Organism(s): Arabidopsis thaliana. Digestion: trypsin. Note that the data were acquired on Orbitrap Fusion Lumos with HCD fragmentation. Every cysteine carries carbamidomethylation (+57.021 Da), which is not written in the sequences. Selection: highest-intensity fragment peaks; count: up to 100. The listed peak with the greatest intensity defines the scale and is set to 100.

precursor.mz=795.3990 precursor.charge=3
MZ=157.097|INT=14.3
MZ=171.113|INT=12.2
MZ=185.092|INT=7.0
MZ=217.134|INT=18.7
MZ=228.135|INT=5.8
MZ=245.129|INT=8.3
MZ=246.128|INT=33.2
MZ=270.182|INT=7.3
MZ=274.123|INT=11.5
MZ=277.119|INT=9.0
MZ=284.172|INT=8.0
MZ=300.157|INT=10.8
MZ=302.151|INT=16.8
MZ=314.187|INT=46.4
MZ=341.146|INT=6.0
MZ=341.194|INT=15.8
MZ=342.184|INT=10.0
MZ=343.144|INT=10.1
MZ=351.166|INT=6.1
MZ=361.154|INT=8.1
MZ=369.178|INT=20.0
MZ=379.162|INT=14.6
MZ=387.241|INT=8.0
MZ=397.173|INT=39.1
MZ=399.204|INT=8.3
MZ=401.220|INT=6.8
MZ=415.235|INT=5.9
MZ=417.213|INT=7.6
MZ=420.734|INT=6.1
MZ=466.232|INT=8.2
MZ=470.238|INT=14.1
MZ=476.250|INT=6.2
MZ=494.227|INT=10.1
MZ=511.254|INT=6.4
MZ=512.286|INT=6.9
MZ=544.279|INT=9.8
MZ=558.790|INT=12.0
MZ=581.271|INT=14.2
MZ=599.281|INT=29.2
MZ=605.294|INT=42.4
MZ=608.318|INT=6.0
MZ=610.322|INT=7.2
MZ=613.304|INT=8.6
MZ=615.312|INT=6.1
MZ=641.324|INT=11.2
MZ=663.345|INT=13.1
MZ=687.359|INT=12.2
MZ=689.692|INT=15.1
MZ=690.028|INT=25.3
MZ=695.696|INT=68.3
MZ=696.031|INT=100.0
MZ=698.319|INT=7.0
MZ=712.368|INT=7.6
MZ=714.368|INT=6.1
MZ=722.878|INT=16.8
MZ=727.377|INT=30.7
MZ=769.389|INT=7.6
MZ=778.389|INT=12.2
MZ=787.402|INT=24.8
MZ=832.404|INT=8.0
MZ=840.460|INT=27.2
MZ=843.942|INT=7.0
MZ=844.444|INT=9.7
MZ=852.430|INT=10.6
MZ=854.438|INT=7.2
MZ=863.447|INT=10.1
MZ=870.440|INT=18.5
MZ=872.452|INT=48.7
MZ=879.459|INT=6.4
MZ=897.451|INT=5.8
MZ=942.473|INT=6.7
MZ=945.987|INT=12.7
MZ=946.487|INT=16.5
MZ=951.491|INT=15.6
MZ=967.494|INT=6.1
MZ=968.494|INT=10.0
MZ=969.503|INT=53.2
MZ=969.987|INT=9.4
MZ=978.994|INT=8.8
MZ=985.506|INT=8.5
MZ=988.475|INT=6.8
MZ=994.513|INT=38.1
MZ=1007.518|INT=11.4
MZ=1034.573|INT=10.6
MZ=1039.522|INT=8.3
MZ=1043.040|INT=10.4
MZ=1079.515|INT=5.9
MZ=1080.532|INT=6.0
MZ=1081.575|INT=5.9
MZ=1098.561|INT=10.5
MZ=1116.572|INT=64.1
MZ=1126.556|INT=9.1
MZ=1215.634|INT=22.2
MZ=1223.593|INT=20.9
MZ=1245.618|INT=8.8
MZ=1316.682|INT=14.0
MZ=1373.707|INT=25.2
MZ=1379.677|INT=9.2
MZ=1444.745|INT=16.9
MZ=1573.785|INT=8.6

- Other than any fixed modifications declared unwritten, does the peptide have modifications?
  Yes, the peptide carries cyclisation to pyroglutamate on the N-terminus.

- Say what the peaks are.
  [(171.11, "int. GL"), (185.09, "a2"), (217.13, "int. PF-CO"), (245.13, "int. PF"), (277.12, "int. FE"), (284.17, "y2"), (300.16, "int. GLE"), (302.15, "int. PFG"), (341.19, "y3"), (342.18, "int. PPF"), (369.18, "a4"), (379.16, "b4-H2O"), (397.17, "b4"), (399.20, "int. PPFG"), (415.24, "int. PFGL"), (420.73, "y7 2+"), (466.23, "a5"), (470.24, "y4"), (476.25, "y8-H2O 2+"), (494.23, "b5"), (512.29, "int. PPFGL"), (544.28, "int. PFGLE"), (558.79, "y9 2+"), (581.27, "y5-H2O"), (599.28, "y5"), (608.32, "y10 2+"), (615.31, "int. PFGLEA"), (687.36, "y12 2+"), (695.70, "y19 3+"), (696.03, "y19 3+ 13C"), (698.32, "b7"), (714.37, "y13-NH3 2+"), (722.88, "y13 2+"), (727.38, "y6"), (778.39, "y14-H2O 2+"), (787.40, "y14 2+"), (840.46, "y7"), (843.94, "y15 2+"), (844.44, "y15 2+ 13C"), (863.45, "y16-H2O 2+"), (872.45, "y16 2+"), (945.99, "y17 2+"), (946.49, "y17 2+ 13C"), (951.49, "y8-H2O"), (969.50, "y8"), (985.51, "y18-H2O 2+"), (994.51, "y18 2+"), (1043.04, "y19 2+"), (1098.56, "y9-H2O"), (1116.57, "y9"), (1215.63, "y10"), (1316.68, "y11"), (1373.71, "y12"), (1444.75, "y13"), (1573.79, "y14")]

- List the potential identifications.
  (-17.03)-QTSPPFGLEAGTVFELKEEGHK [99%]